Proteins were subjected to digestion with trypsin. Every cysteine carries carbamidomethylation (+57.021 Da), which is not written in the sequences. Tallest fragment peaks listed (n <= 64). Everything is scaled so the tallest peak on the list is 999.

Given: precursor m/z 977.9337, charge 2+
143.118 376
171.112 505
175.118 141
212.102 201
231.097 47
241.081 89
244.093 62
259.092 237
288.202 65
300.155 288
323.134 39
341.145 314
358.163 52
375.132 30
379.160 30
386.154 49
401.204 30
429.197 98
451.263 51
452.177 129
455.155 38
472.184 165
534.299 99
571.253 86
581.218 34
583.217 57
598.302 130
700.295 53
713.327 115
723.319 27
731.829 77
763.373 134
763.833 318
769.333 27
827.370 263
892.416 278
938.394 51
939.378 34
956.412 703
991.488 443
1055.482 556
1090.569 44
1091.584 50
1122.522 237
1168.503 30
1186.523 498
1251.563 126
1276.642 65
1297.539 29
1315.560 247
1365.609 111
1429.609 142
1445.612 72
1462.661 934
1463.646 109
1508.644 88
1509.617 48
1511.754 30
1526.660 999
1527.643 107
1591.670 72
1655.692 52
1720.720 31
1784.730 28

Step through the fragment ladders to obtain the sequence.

The uncharged mass of the precursor at m/z 977.9337 (2+) is 1953.853 Da.

y-ion series, C-terminus onward, starting at 19.018 (water plus a proton):
y1 175.118: +156.100 = R
y2 288.202: +113.084 = L/I
y3 451.263: +163.061 = Y
y4 598.302: +147.039 = M(+15.99)
y5 713.327: +115.025 = D
y6 827.370: +114.043 = N
y7 956.412: +129.042 = E
y8 1055.482: +99.070 = V
y9 1186.523: +131.041 = M
y10 1315.560: +129.037 = E
y11 1429.609: +114.049 = N
y12 1526.660: +97.051 = P
y13 1655.692: +129.032 = E
y14 1784.730: +129.038 = E
From the end of the y ladder to the whole peptide (MH+): 170.13 = an unassigned stretch

The b series is read from the N-terminus and starts from a proton (1.007):
b2 171.112: +170.105 = a gap (could be A + V, or G + L/I, in either order)
b3 300.155: +129.043 = E
b4 429.197: +129.042 = E
b(n) 769.333: +340.136 = an unassigned stretch

Partial sequence: {170.105}EEPNEMVENDM[Oxidation]YLR. L = Leu or Ile.

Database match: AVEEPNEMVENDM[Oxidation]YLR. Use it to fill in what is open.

- AV: calculated 170.106, observed 170.105
The whole peptide comes to 1953.845 Da, against 1953.853 measured.

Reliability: 0.99
Peak labels: 143.118 -> a2 | 171.112 -> b2 | 175.118 -> y1 | 212.102 -> internal-PN | 231.097 -> internal-EE-CO | 241.081 -> internal-EE-H2O | 244.093 -> internal-NE | 259.092 -> internal-EE | 288.202 -> y2 | 300.155 -> b3 | 323.134 -> internal-EPN-H2O | 341.145 -> internal-EPN | 375.132 -> internal-NEM | 401.204 -> a4 | 429.197 -> b4 | 451.263 -> y3 | 472.184 -> internal-PNEM | 534.299 -> y4-CH4SO | 571.253 -> internal-PNEMV | 598.302 -> y4 | 700.295 -> internal-PNEMVE | 713.327 -> y5 | 731.829 -> y12-CH4SO++ | 763.373 -> y6-CH4SO | 763.833 -> y12++ | 769.333 -> b7 | 827.370 -> y6 | 892.416 -> y7-CH4SO | 938.394 -> y7-H2O | 939.378 -> y7-NH3 | 956.412 -> y7 | 991.488 -> y8-CH4SO | 1055.482 -> y8 | 1122.522 -> y9-CH4SO | 1168.503 -> y9-H2O | 1186.523 -> y9 | 1251.563 -> y10-CH4SO | 1315.560 -> y10 | 1365.609 -> y11-CH4SO | 1429.609 -> y11 | 1462.661 -> y12-CH4SO | 1508.644 -> y12-H2O | 1509.617 -> y12-NH3 | 1526.660 -> y12 | 1655.692 -> y13 | 1784.730 -> y14